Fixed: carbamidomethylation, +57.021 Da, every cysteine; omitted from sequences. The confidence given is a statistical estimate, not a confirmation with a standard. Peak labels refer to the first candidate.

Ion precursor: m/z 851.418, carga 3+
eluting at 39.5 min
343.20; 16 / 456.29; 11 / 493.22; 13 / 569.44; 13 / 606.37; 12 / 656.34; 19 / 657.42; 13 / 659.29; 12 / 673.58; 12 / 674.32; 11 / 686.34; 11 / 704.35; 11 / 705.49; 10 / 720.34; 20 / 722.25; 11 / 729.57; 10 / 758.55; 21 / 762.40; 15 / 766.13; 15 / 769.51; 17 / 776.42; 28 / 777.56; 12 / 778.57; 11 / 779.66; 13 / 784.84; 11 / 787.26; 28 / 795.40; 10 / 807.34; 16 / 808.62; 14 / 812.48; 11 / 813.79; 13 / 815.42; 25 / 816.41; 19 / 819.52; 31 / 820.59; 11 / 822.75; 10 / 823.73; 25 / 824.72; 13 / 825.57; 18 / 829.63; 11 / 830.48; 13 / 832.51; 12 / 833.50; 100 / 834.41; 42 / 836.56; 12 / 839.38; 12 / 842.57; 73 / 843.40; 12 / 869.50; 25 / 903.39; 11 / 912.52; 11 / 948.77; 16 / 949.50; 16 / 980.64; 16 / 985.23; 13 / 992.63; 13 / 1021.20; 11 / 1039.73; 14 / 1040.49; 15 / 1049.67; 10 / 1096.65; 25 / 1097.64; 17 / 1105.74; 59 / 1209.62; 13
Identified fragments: 343.20 is y3 +PAR, 456.29 is y4 +L, 569.44 is y5 +I, 656.34 is y6 +S, 769.51 is y7 +L, 980.64 is y10 +GPG, 825.57 is y16++, 903.39 is b8, 722.25 is b13++, 815.42 is b15++ +EG, 992.63 is b19++, 1105.74 is b21++ +IL
Proposed sequence: HM(+15.99)DLSSSEPSQDIEGPGLSILPAR - fairly high, 90%
PTMs: oxidation on M2; Calculated mass: 2551.2224 Da; Bonds covered: 9 of 23; Observed mass: 2551.232 Da; Peptide ends: one end was not made by the enzyme; Stretches of unproven order: H1-E8, P9-I13, P16-G17, P22-R24

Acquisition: The sample: run type: standard; material: synthetic tryptic peptide pool. MS/MS on Orbitrap Fusion ETD, fragmentation by CID. MS2 resolution: low (0.5 m/z tolerance). Source: synthetic peptides.